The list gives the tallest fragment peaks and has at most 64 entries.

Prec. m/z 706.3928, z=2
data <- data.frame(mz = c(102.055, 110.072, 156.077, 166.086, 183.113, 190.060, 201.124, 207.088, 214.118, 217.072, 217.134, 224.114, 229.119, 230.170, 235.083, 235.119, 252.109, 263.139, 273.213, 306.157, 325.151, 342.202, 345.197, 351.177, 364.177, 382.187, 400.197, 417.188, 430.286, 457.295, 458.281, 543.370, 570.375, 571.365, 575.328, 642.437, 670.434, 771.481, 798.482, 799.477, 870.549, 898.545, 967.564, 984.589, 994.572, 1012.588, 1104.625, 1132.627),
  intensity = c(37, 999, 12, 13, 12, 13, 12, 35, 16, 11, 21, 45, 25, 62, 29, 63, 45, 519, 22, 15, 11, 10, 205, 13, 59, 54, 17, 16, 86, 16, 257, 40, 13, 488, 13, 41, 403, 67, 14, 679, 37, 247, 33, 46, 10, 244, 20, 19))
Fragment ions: y1 +F at 166.086 | y2 +P at 263.139 | y3 +H at 400.197 | b1 +[TMT6plex]-D at 345.197 | b2 +I at 458.281 | b3 +L at 571.365 | b4 +V at 670.434 | b5 +E at 799.477 | b6 +V at 898.545 | b7 +N at 1012.588 | b8++ +H at 575.328 | y3-H2O at 382.187 | b7-H2O at 994.572 | b8-NH3 at 1132.627 | a2 at 430.286 | a3 at 543.370 | a4 at 642.437 | a5 at 771.481 | a6 at 870.549 | a7 at 984.589 | internal-VE-CO at 201.124 | internal-VN at 214.118 | internal-NH-CO at 224.114 | internal-VE at 229.119 | internal-HP at 235.119 | internal-NH at 252.109 | internal-LVE at 342.202 | internal-VNH at 351.177 | imm. E at 102.055 | imm. H at 110.072 | whole tag at 230.170
Matches: {"[TMT6plex]-DILVEVNHPF": "confident, 99%"}
Mods: a TMT 6/10/11-plex tag on the N-terminus | Formula: C63[13C]4H103N14[15N]O18 | Theoretical neutral mass: 1410.7710 Da | Matched intensity: 93% | Backbone bonds with an ion: 9 of 9 | Cleavage: one end was not made by the enzyme | Stretches of unproven order: none

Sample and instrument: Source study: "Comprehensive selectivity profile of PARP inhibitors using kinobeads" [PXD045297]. Source organism: Homo sapiens. Sample details: material: lysate mix of HEK293, K-562, HepG2 cells and placenta; method: kinobeads pull-down, TMT labelled. Peptides were produced with trypsin as the protease.